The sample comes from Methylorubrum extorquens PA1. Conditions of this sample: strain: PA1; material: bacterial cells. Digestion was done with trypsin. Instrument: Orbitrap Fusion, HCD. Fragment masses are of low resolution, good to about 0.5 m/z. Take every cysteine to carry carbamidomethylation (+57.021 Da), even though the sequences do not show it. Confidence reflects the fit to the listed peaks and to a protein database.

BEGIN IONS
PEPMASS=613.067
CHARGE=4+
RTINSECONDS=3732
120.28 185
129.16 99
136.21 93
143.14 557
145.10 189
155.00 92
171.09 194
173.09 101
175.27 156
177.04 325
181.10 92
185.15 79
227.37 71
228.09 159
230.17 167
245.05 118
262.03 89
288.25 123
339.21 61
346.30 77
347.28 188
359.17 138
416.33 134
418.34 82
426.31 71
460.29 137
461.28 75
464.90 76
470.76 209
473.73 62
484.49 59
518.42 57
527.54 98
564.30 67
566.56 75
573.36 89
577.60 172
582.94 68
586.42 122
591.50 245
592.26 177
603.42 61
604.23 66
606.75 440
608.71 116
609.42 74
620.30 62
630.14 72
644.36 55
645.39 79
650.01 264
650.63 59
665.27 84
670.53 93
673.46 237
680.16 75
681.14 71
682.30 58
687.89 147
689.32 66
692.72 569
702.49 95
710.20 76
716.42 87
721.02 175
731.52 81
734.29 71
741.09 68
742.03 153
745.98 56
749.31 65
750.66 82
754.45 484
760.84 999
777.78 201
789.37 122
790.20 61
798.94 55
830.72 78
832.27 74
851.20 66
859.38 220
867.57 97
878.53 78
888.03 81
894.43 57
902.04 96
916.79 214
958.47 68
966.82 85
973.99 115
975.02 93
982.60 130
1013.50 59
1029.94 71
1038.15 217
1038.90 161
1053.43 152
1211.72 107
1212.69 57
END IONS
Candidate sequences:
1. GLGFGADDYLTKPFHKDELVAR, probability 99%
Modifications: none; Elemental formula: C112H169N29O33; Calculated mass: 2448.2438 Da; Explained intensity: 40%; Bonds covered: 14 of 21; Order taken from the database: G1-L2, P13-F14, H15-L19, V20-A21
Peak assignments: imm Y 136.21, a2+ 143.14, b2+ 171.09, y3++ 173.09, y1+ 175.27, b3+ 228.09, y10++ 606.75, precursor-H2O++++ 608.71, y11++ 670.53, y17+++ 673.46, y18+++ 692.72, y6+ or b19+++ 702.49, y12++ 721.02, b14++ 742.03, y20+++ 760.84, y13++ 777.78, y14++ 859.38, y15++ 916.79, y16++ 973.99, y18++ 1038.15, b19++ 1053.43, y10+ 1211.72, y10+ isotope 1212.69